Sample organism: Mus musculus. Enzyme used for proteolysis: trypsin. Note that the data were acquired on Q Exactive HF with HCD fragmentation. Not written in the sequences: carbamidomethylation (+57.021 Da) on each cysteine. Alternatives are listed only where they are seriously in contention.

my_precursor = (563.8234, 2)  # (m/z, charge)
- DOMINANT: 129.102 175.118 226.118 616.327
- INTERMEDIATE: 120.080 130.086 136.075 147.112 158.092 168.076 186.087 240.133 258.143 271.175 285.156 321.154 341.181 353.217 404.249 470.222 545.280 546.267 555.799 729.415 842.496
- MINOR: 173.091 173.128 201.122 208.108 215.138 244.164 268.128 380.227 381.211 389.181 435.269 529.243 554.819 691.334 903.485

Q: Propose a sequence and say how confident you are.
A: QGVLLPDKEK
Probability correct: 99%

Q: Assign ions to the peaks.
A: 147.112 y(1); 404.249 y(3); 616.327 y(5); 729.415 y(6); 842.496 y(7); 186.087 b(2); 285.156 b(3); 129.102 y(1)-H2O; 130.086 y(1)-NH3; 258.143 y(2)-H2O; 168.076 b(2)-H2O; 268.128 b(3)-NH3; 380.227 b(4)-H2O; 381.211 b(4)-NH3; 158.092 a(2); 554.819 p-H2O++; 341.181 int PDK; 470.222 int PDKE

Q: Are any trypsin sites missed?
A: The chain stayed uncut after K8, which makes 1.